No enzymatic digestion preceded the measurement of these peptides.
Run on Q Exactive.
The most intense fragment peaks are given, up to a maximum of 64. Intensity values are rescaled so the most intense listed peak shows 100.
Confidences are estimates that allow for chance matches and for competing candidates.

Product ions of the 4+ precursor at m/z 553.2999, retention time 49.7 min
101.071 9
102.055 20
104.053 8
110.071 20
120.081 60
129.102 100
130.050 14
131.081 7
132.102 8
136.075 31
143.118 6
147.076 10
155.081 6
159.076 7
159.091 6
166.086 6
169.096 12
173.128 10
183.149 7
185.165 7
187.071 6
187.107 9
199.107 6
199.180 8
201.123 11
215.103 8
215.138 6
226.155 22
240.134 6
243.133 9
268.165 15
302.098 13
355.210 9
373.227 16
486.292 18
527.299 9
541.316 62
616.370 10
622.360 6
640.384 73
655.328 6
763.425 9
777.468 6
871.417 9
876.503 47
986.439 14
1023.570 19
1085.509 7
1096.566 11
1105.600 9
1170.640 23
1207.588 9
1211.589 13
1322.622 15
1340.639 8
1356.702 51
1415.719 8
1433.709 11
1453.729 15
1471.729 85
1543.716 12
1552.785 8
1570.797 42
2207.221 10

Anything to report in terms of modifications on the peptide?
No, none to report.

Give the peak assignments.
* 1471.729 = y12
* 640.384 = b6
* 541.316 = b5
* 120.081 = F immonium
* 1356.702 = y11
* 876.503 = y7
* 1570.797 = y13
* 1170.640 = y9
* 226.155 = int(PK)
* 110.071 = H immonium
* 102.055 = E immonium
* 1023.570 = y8
* 486.292 = y4
* 373.227 = b3
* 1453.729 = y12-H2O
* 268.165 = int(PAV)
* 302.098 = int(DGE)
* 169.096 = int(PA)
* 616.370 = int(PRHPK)
* 243.133 = y2-H2O
* 187.107 = int(VD-CO)
* 132.102 = y1
* 104.053 = M immonium
* 1552.785 = y13-H2O
* 215.103 = int(VD)
* 159.076 = int(GE-CO)
* 187.071 = int(GE)

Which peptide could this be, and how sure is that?
- KMIPAVVDGEFFPRHPKEL [near certain, 99%]